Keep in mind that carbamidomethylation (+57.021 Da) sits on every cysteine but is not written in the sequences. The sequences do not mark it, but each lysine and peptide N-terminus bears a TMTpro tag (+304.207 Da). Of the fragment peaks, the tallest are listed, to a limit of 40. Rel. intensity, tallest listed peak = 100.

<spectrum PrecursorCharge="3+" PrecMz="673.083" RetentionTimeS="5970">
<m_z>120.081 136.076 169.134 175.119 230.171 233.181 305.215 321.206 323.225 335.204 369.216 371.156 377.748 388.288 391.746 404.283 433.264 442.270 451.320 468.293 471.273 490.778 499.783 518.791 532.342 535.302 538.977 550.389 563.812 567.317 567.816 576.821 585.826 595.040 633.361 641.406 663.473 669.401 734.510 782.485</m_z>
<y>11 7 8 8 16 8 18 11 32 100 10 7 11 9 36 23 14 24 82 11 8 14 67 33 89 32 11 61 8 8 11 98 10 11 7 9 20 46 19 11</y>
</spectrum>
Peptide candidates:
  VQHITDATLAIVK - 99%
Calculated mass: 2016.2229 Da
Matched intensity: 77%
From protein: Acylglycerol kinase, mitochondrial (Agk, Q9ESW4)
Position in protein: 172-184
Stretches of unproven order: none
Fragment ions: 305.215 [intact tag], 335.204 [b3++], 391.746 [b4++], 404.283 [b1], 433.264 [b5-H2O++], 442.270 [b5++], 451.320 [y1], 490.778 [b6-H2O++], 499.783 [b6++], 532.342 [b2], 535.302 [b7++], 550.389 [y2], 576.821 [b8-H2O++], 585.826 [b8++], 633.361 [b9-H2O++], 641.406 [a3], 663.473 [y3], 669.401 [b3], 734.510 [y4], 782.485 [b4]

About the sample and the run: The sample is from Mus musculus. Recorded for this sample: run type: fraction series; material: leukemia cells from xenograft; health: CRLF2-rearranged Ph-like B-cell acute lymphoblastic leukemia; treatment: ruxolitinib in vivo; extract: TiO2 phosphopeptide enrichment; mixed channels: ruxolitinib 0, 3, 7, 28, 56 days in two xenograft models; fraction: 16. For digestion, trypsin was used. The measurements used Q Exactive HF as the mass spectrometer and HCD for fragmentation.